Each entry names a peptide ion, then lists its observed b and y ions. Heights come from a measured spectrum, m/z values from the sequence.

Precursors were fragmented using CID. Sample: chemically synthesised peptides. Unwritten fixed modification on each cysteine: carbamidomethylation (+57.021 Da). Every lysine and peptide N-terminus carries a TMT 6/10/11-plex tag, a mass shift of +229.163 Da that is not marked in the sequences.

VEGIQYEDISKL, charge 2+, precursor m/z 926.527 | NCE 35
329.239	210	b1
458.281	400	b2
489.360	140	y2
515.303	370	b3
576.392	360	y3
628.387	360	b4
689.476	999	y4
697.890	30	y10++
756.445	509	b5
762.411	30	y11++
804.503	370	y5
860.980	829	b11++
919.509	20	b6
933.545	120	y6
1048.551	230	b7
1096.609	400	y7
1163.578	949	b8
1224.667	240	y8
1276.662	170	b9
1337.751	70	y9
1363.694	80	b10
1394.773	360	y10
1523.815	240	y11

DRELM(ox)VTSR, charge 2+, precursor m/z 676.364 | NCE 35
262.151	59	y2
345.197	353	b1
462.267	59	y4
495.268	59	b6++
501.298	118	b2
504.269	999	y8++
545.792	118	b7++
589.308	118	b8++
609.302	176	y5
630.341	235	b3
722.387	118	y6
851.429	118	y7
1007.530	118	y8
1177.608	118	b8

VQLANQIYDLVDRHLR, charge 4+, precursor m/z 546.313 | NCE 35
291.185	10	y4++
433.910	30	y10+++
454.775	50	y7++
457.297	130	b2
476.597	90	y11+++
512.288	70	y8++
514.611	210	y12+++
538.290	50	y13+++
570.381	260	b3
581.363	10	y4
593.820	999	y9++
618.671	20	y15+++
641.418	180	b4
650.362	490	y10++
714.391	200	y11++
755.461	50	b5
771.413	509	y12++
806.931	50	y13++
883.520	70	b6

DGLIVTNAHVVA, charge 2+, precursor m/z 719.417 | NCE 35
345.197	120	b1
402.219	30	b2
405.727	10	y8++
425.251	10	y4
515.303	80	b3
518.811	70	y10++
575.825	799	b9++
610.331	40	y6
625.359	999	b10++
628.387	140	b4
674.893	999	b11++
727.455	50	b5
810.447	10	y8
828.503	30	b6
923.531	50	y9
942.546	40	b7
1013.583	230	b8
1036.615	10	y10
1093.636	110	y11
1150.642	20	b9

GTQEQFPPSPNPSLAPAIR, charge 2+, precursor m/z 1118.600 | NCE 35
388.239	10	b2
456.293	80	y4
516.298	50	b3
527.330	40	y5
645.341	140	b4
658.870	20	y13++
727.446	20	y7
773.399	430	b5
824.499	160	y8
920.468	669	b6
924.984	10	y17++
938.542	10	y9
1017.520	70	b7
1035.595	210	y10
1122.627	60	y11
1201.605	90	b9
1219.679	130	y12
1298.658	40	b10
1316.732	999	y13
1412.701	90	b11
1463.801	140	y14
1591.859	50	y15
1709.870	30	b14
1720.902	40	y16
1780.907	50	b15
1848.960	10	y17

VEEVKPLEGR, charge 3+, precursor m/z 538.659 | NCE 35
175.119	30	y1
232.140	420	y2
329.239	60	b1
361.183	10	y3
458.281	80	b2
464.793	30	y6++
514.327	190	y7++
570.855	30	b6++
571.320	150	y5
578.848	70	y8++
587.324	130	b3
627.397	140	b7++
686.392	40	b4
691.918	999	b8++
720.429	210	b9++

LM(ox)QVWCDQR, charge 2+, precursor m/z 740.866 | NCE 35
303.178	999	y2
343.254	80	b1
418.204	10	y3
490.290	30	b2
578.235	40	y4
618.348	50	b3
717.417	130	b4
764.314	100	y5
863.383	50	y6
903.496	90	b5
991.441	50	y7
1063.527	50	b6
1138.477	60	y8
1178.554	939	b7
1306.612	40	b8

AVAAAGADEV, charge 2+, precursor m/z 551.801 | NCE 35
247.129	48	y2
362.156	95	y3
400.276	119	b2
433.193	48	y4
471.313	167	b3
490.214	167	y5
542.350	999	b4
561.251	143	y6
613.387	523	b5
632.289	95	y7
670.409	214	b6
703.326	95	y8
741.446	928	b7
856.473	262	b8
985.515	95	b9